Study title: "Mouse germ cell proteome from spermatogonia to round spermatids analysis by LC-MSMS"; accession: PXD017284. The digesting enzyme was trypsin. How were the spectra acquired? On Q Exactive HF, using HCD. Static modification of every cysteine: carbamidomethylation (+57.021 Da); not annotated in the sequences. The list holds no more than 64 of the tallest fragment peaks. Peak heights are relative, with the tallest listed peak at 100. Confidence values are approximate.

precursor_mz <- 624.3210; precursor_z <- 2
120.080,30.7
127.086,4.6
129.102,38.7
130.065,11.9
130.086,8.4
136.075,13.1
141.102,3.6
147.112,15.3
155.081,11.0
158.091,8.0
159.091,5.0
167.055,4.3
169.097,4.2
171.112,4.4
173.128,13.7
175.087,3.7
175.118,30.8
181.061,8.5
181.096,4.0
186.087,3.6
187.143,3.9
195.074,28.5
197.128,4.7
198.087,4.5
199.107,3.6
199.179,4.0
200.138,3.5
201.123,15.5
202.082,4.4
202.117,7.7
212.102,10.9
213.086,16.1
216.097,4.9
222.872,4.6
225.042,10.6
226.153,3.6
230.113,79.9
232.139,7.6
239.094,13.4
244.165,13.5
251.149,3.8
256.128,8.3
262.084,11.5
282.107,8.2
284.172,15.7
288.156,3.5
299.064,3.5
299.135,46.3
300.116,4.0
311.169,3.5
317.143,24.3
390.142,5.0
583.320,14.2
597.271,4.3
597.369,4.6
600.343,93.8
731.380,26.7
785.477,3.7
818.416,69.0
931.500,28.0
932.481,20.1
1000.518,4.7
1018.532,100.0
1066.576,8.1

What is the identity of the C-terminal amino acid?
Arginine (R).

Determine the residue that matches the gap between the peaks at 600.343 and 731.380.
The spacing comes out at 131.037. That corresponds to methionine (M), residue mass 131.040.

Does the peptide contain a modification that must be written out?
No, nothing to report.

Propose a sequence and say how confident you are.
TQSLSMPASLGR - 99%

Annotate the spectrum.
m/z 141.102: internal-PA-CO
m/z 158.091: y1-NH3
m/z 169.097: internal-PA
m/z 171.112: internal-LG
m/z 173.128: internal-SL-CO
m/z 175.118: y1
m/z 198.087: internal-QS-H2O
m/z 201.123: internal-SL
m/z 202.117: a2
m/z 212.102: b2-H2O
m/z 213.086: b2-NH3
m/z 216.097: internal-QS
m/z 230.113: b2
m/z 232.139: y2
m/z 256.128: internal-PAS
m/z 288.156: internal-SLS
m/z 299.135: b3-H2O
m/z 300.116: b3-NH3
m/z 317.143: b3
m/z 583.320: y6-NH3
m/z 600.343: y6
m/z 731.380: y7
m/z 818.416: y8
m/z 931.500: y9
m/z 1000.518: y10-H2O
m/z 1018.532: y10

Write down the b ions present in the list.
b2 and b3.

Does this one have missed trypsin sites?
The peptide contains none.